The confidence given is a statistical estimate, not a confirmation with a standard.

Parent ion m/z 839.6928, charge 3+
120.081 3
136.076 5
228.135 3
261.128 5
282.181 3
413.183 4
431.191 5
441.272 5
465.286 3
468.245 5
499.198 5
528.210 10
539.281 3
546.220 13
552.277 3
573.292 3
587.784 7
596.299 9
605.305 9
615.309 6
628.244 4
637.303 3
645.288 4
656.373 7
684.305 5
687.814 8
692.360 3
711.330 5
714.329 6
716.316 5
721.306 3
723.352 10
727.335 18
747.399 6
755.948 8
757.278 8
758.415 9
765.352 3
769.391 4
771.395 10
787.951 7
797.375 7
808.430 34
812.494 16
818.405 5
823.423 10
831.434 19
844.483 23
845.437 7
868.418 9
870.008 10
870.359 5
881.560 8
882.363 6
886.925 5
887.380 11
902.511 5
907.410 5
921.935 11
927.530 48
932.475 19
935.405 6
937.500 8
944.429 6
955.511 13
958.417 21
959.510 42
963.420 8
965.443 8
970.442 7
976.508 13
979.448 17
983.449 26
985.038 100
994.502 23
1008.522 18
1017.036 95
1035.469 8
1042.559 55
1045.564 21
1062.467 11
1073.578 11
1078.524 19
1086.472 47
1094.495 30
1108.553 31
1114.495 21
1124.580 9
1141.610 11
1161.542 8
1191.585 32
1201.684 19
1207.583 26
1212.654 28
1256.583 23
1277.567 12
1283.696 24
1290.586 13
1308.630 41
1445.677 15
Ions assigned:
m/z 684.31: y5
m/z 797.38: y6
m/z 868.42: y7
m/z 983.45: y8
m/z 1114.50: y9
m/z 1277.57: y10
m/z 687.81: y11^2+
m/z 499.20: b4
m/z 628.24: b5
m/z 757.28: b6
m/z 870.36: b7
m/z 261.13: y2-NH3
m/z 965.44: y8-H2O
m/z 136.08: Imm-Y
Putative peptide: DM(+15.99)HVEEIEGSPYMDAIQDYMK
ID confidence: 0.90
Lower-ranked matches: n/a
Calculated mass: 2516.0546 Da
Precursor mass error: +0.8 ppm
Backbone bonds with an ion: 11 of 20
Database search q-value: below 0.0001
Precursor neutral mass: 2516.057 Da
Residues the ladder does not order: D1-V4, E8-S10, Q17-K21

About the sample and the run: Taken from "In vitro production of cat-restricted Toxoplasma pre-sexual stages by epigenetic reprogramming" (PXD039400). Organisms in this study: Homo sapiens and Toxoplasma gondii RH. Recorded for this sample: strain: RH AP2XII-1 mAID / AP2XI-2 mAID; material: infected human foreskin fibroblast cells; genotype: AP2XII-1 and AP2XI-2 conditional double knockdown (auxin-inducible degron); treatment: indole-3-acetic acid (AP2 depletion); time: 48 h; medium: DMEM with 10% fetal bovine serum. Digestion of the proteins employed trypsin. Instrument used: Q Exactive HF.